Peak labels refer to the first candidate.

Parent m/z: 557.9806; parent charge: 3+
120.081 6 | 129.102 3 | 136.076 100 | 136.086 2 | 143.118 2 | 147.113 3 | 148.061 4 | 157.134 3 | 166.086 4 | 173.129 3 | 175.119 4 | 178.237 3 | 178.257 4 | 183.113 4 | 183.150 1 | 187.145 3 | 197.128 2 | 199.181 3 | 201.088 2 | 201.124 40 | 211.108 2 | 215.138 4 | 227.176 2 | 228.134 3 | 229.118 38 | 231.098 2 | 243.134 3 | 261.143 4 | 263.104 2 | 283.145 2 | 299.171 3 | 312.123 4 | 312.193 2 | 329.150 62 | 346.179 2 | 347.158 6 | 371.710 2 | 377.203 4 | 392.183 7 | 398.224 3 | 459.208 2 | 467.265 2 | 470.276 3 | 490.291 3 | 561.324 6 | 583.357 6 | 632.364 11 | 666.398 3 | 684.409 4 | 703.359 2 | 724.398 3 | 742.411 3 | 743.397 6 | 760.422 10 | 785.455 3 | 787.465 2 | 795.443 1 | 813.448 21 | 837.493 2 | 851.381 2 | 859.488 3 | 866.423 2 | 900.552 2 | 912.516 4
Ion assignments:
y1 +K: 147.113
y3 +TE: 377.203
y4 +L: 490.291
y5 +A: 561.324
y6 +A: 632.364
y7 +Q: 760.422
y8 +V: 859.488
b4: 470.276
b5 +L: 583.357
b6 +T: 684.409
b7 +E: 813.448
b8 +V: 912.516
y1-H2O: 129.102
y7-H2O: 742.411
y7-NH3: 743.397
y7-H2O++: 371.710
b2-NH3++: 120.081
b6-H2O: 666.398
b7-H2O: 795.443
b7-H2O++: 398.224
a7: 785.455
int VQA: 299.171
Best candidate: VRDVLTEVQAALTEK
Probability: 99%
PTMs: none | Molecular formula: C72H126N20O25 | Calculated mass: 1670.9203 Da | Mass error: -0.2 ppm | Matched intensity: 24% | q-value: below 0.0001 | Neutral mass: 1670.920 Da | Residues the ladder does not order: V1-V4, T13-E14

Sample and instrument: The sample is from Moorella thermoacetica ATCC 39073. Conditions of this sample: strain: ATCC 39073. Peptides were produced with trypsin as the protease. Spectra were acquired by HCD fragmentation; the instrument was Orbitrap Fusion Lumos.